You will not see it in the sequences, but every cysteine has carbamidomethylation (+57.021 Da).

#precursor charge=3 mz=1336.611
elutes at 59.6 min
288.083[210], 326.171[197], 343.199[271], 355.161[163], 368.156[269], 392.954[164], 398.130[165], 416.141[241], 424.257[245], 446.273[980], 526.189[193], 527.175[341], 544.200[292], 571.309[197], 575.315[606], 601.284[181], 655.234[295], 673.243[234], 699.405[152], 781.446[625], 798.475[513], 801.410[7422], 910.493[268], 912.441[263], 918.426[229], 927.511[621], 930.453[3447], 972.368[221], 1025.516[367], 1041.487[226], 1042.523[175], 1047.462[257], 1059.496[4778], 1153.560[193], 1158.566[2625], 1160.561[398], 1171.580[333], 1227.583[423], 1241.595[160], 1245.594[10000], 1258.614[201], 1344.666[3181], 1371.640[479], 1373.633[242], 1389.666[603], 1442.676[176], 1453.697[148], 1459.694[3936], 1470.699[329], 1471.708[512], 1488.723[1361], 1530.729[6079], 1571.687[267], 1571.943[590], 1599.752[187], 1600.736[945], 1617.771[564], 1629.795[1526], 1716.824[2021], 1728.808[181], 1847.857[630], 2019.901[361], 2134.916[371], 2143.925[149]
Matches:
1. QLTVEKVEDESMVEQQDGDMSVADVSVEEPEESIAR, high
Formula: C164H267N43O69S2; Calculated monoisotopic mass: 4006.8147 Da; Matched intensity: 92%; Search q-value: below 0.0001; Precursor neutral mass: 4006.811 Da; Order taken from the database: Q1-T3, V4-E5, D9-E10, Q15-D17, G18-D19, P30-E31, S33-R36
Matched peaks: 1245.59 [y11]; 801.41 [y7]; 1530.73 [y14]; 1059.50 [y9]; 1459.69 [y13]; 930.45 [y8]; 1344.67 [y12]; 1158.57 [y10]; 1716.82 [y16]; 1629.80 [y15]; 1488.72 [b13]; 446.27 [y4]; 1600.74 [b14-NH3]; 1847.86 [y17]; 781.45 [b7-NH3]; 927.51 [b8]; 575.32 [y5]; 1389.67 [b12]; 1617.77 [b14]; 798.48 [b7]; 1471.71 [b13-NH3]; 1371.64 [b12-H2O]; 1227.58 [y11-H2O]; 1025.52 [b9-NH3]; 2019.90 [y19]; 1171.58 [b10]; 1470.70 [b13-H2O]; 343.20 [b3]; 910.49 [b8-NH3]; 912.44 [y8-H2O]; 424.26 [b4-H2O]; 416.14 [QDGD internal]; 1041.49 [y9-H2O]; 288.08 [DGD internal]; 1258.61 [b11]; 571.31 [b5]; 326.17 [b3-NH3]; 1153.56 [b10-H2O]; 1599.75 [b14-H2O]; 1728.81 [b15-NH3]; 1442.68 [y13-NH3]; 1241.60 [b11-NH3]; 699.41 [b6]; 2143.93 [b19-NH3]

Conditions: Species sampled: Schistosoma mansoni. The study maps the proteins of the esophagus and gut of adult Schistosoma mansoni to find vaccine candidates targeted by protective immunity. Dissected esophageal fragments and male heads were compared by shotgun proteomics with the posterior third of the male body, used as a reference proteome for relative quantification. Recorded for this sample: material: esophageal fragment; time: adult, 45 days after mouse infection. Proteins were subjected to digestion with trypsin.